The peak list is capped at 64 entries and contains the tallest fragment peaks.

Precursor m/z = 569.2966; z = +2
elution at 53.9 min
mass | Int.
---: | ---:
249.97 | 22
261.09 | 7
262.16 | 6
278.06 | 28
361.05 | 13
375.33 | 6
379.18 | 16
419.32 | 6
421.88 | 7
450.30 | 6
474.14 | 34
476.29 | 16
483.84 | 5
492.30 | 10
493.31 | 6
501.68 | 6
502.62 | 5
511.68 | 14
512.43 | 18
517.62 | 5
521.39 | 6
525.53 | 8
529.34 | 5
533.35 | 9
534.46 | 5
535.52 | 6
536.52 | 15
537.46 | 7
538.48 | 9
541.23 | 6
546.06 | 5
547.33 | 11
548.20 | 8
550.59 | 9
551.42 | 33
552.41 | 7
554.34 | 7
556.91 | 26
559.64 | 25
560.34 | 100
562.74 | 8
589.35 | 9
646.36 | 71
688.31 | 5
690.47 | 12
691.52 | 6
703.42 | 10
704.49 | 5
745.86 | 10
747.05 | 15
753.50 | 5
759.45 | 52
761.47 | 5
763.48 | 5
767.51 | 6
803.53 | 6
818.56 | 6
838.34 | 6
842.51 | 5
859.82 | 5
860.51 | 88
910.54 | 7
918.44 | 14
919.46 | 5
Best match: NYTIGDVLSR - toss-up, 50%; alternatively NYTIGDVISR - toss-up, 50%
Precursor neutral mass: 1136.579 Da
Peaks accounted for under the best match:
262.16  y2
375.33  y3
589.35  y5
646.36  y6
759.45  y7
860.51  y8
512.43  y9^2
278.06  b2
379.18  b3
492.30  b4
763.48  b7
842.51  y8-H2O
261.09  b2-NH3
474.14  y4 or b4-H2O
560.34  precursor-H2O^2

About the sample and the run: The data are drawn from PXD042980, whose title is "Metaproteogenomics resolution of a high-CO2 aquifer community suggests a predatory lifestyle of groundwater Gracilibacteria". Sample details: organism: groundwater microbial community; material: filtered groundwater biomass; setting: high-CO2 cold-water geyser groundwater; extract: SDS protein extract, in-gel tryptic digest. Enzyme: trypsin. Spectra were acquired by CID fragmentation; the instrument was LTQ Orbitrap Elite. MS2 resolution: low (0.5 m/z tolerance).